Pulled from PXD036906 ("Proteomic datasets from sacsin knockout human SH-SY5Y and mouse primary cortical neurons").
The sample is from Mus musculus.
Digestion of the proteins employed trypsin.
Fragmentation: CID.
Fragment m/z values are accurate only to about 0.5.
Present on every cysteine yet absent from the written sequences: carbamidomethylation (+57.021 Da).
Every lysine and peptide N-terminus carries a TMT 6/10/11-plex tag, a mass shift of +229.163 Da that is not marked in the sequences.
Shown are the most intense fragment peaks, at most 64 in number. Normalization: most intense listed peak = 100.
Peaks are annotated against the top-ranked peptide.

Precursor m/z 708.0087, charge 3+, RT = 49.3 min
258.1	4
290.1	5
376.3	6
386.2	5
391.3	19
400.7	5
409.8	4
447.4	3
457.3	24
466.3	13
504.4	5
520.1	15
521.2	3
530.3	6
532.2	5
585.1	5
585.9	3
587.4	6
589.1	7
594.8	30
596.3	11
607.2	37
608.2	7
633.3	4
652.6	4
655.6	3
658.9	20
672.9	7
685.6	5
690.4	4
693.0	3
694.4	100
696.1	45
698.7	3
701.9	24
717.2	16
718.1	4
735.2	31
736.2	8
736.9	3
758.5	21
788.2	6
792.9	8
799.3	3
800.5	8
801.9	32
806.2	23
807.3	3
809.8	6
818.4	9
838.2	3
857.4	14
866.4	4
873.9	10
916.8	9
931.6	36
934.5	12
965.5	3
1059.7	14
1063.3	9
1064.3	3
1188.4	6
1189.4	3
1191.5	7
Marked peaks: 290.1 y2+, 391.3 y3+, 466.3 b6++, 520.1 y4+, 521.2 y4+ M+1, 532.2 y9++, 589.1 y5-H2O+, 594.8 b8++, 596.3 y10++, 607.2 y5+, 608.2 y5+ M+1, 658.9 b9++, 694.4 b10++, 701.9 precursor-H2O+++, 717.2 b4+ or y6-H2O+, 735.2 y6+, 736.2 y6+ M+1, 758.5 b11++, 788.2 y7-H2O+, 792.9 b12-H2O++, 800.5 b5-H2O+, 801.9 b12++, 806.2 y7+, 807.3 y7+ M+1, 818.4 b5+ or y14++, 857.4 b13-H2O++, 866.4 b13++, 873.9 y15-NH3++ or y15-H2O++, 916.8 b14++, 931.6 b6+, 934.5 y8+, 1059.7 b7+, 1063.3 y9+, 1064.3 y9+ M+1, 1188.4 b8+, 1189.4 b8+ M+1, 1191.5 y10+
Best match: EQTETIQEQAQSETDR
Certainty: 99%
Other candidates: -
Mods: only the fixed ones
Calculated monoisotopic mass: 2121.0025 Da
Error: +0.8 ppm
Intensity explained: 77%
Backbone bonds with an ion: 9 of 15
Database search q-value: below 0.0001
Protein: A-kinase anchor protein 9 (Akap9, Q70FJ1)
Taxon: Mus musculus
Neutral mass: 2121.004 Da